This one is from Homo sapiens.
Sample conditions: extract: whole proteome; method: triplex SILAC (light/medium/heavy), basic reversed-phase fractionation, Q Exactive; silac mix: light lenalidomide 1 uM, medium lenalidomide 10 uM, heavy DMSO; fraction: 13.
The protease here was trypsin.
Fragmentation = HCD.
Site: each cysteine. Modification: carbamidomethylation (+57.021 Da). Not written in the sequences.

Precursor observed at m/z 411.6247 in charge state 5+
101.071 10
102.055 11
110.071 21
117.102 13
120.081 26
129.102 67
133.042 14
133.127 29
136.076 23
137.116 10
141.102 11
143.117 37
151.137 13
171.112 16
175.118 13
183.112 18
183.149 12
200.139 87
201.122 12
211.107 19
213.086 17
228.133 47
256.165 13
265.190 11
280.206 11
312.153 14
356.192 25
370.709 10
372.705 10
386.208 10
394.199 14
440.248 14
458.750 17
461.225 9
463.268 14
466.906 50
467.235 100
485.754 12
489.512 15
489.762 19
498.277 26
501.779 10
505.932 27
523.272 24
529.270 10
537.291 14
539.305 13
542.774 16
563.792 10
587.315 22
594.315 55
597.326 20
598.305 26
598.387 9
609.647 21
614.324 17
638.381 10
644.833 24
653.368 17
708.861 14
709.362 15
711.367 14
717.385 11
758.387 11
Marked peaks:
101.07,imm. Q
102.06,imm. E
175.12,y1
440.25,b4
458.75,y7++
505.93,y12+++
523.27,y8++
587.32,y9++
609.65,y15+++
638.38,b6
644.83,y10++
708.86,y11++
709.36,y11++ M+1
758.39,y12++
Suggested sequence: VKPDVVQDKETERNLQR - 90%
Modifications: none
Chemical formula: C86H148N28O30
Error: -2.2 ppm
Backbone bonds with an ion: 9 of 16
Observed mass: 2053.087 Da